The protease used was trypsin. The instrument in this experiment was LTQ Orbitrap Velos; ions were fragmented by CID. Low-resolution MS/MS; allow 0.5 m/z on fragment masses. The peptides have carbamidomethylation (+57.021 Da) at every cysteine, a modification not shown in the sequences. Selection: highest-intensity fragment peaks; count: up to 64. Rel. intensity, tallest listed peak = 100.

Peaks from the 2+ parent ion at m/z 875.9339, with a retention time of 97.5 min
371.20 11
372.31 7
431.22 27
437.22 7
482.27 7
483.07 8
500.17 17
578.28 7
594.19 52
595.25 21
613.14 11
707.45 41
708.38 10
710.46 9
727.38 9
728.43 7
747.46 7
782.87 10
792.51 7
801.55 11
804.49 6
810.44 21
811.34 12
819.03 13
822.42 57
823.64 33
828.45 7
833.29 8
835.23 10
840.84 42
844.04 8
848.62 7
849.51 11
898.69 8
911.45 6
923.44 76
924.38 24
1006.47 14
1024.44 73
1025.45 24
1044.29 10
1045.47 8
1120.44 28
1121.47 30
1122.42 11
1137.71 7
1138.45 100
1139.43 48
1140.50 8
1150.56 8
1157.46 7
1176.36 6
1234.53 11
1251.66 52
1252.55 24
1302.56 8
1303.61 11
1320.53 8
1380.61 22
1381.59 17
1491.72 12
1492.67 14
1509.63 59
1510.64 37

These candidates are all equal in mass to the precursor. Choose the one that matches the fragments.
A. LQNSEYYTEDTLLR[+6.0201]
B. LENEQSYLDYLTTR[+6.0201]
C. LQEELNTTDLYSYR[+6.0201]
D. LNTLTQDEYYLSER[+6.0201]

LQEELNTTDLYSYR[+6.0201], listed as C. Matches (b and y ions) = 3 for A, 2 for B, 19 for C and 2 for D.

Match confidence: firm
Peak identities: y3 at 431.22, y4 at 594.19, y5 at 707.45, y6 at 822.42, y7 at 923.44, y8 at 1024.44, y9 at 1138.45, y10 at 1251.66, y11 at 1380.61, y12 at 1509.63, b3 at 371.20, b4 at 500.17, b5 at 613.14, b6 at 727.38, b7 at 828.45, b9 at 1044.29, b10 at 1157.46, b11 at 1320.53, y6-H2O at 804.49, y8-H2O at 1006.47, y9-H2O at 1120.44, y9-NH3 at 1121.47, y10-NH3 at 1234.53, y12-H2O at 1491.72, y12-NH3 at 1492.67, b4-H2O at 482.27, b4-NH3 at 483.07, b8-H2O at 911.45, b11-H2O at 1302.56, b11-NH3 at 1303.61, b7-H2O or y13-H2O^2 at 810.44, y5+i at 708.38, y7+i at 924.38, y8+i at 1025.45, b9+i at 1045.47, y9-NH3+i at 1122.42, y9+i at 1139.43, y10+i at 1252.55, y11+i at 1381.59, y12+i at 1510.64